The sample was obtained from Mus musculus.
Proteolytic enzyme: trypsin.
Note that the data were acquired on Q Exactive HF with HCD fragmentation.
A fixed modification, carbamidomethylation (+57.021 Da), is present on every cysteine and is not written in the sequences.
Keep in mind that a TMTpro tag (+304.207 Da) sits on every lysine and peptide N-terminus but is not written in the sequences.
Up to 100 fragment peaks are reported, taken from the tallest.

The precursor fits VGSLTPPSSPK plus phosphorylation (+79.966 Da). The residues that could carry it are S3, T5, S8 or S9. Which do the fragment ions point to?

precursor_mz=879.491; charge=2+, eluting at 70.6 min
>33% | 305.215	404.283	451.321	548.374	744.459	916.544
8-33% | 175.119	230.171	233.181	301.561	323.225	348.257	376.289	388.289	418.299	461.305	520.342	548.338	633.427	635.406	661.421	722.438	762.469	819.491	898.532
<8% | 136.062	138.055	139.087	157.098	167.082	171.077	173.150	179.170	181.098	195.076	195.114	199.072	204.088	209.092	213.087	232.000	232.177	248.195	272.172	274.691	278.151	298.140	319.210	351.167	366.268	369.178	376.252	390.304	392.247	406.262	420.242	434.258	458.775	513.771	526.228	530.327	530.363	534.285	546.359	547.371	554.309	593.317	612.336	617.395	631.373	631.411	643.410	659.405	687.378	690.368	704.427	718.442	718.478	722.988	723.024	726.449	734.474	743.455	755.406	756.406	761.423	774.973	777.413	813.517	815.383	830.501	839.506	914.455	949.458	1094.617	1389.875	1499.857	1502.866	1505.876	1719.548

Putting the modification on T5 matches b3 at 548.338 and b4 at 661.421; putting it on S3 does not. Ion(s) y4 at 722.438, y5 at 819.491 and y6 at 916.544: match for T5, no match for S8. The site that agrees with y3 at 635.406, y5 at 819.491 and y6 at 916.544 is T5 and not S9. Modification site T5, peptide VGSLT(+79.97)PPSSPK.

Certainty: very strong, 99%
Fragment ions: y1 = 451.32, y2 = 548.37, y3 = 635.41, y4 = 722.44, y5 = 819.49, y6 = 916.54, y6(2+) = 458.78, b1 = 404.28, b2 = 461.31, b3 = 548.34, b4 = 661.42, y2-18 = 530.36, y3-18 = 617.40, y4-18 = 704.43, y6-18 = 898.53, b3-18 = 530.33, b4-18 = 643.41, b5-98 = 744.46, a1 = 376.29, a3 = 520.34, a4 = 633.43, precursor-98(2+) = 830.50, int PP = 195.11, int PPSS = 369.18, intact tag = 305.22